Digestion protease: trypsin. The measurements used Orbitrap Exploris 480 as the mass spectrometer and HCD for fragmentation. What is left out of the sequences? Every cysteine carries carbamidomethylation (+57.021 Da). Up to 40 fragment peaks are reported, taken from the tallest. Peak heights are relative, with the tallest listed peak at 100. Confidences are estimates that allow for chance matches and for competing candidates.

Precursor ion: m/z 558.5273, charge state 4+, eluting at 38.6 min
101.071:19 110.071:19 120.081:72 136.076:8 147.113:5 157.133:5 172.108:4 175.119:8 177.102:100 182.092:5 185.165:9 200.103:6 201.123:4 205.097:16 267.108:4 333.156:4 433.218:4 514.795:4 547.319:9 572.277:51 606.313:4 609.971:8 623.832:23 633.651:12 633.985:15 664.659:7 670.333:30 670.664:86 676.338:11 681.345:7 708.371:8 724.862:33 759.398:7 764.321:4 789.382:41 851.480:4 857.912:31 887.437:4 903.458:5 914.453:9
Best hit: GFQAIHESDMSLRPDLSTAR
Probability: 0.99
Theoretical neutral mass: 2230.0801 Da
Precursor error: +0.0 ppm
Share of listed intensity explained: 73%
Order not shown by the fragments: G1-F2, M10-S11, L12-R13, P14-D15, L16-A19
Peak assignments:
m/z 101.071: Imm-Q
m/z 110.071: Imm-H
m/z 120.081: Imm-F
m/z 172.108: int. QA-CO
m/z 175.119: y_1
m/z 177.102: a_2
m/z 200.103: int. QA
m/z 201.123: int. SL
m/z 205.097: b_2
m/z 267.108: int. HE
m/z 333.156: b_3
m/z 514.795: y_9(2+)
m/z 547.319: y_5
m/z 572.277: y_15(3+)
m/z 609.971: y_16(3+)
m/z 623.832: y_11(2+)
m/z 633.651: y_17(3+)
m/z 633.985: y_17(3+) iso1
m/z 676.338: y_18(3+)
m/z 681.345: y_12(2+)
m/z 724.862: y_13(2+)
m/z 759.398: y_7
m/z 789.382: y_14(2+)
m/z 857.912: y_15(2+)
m/z 914.453: y_16(2+)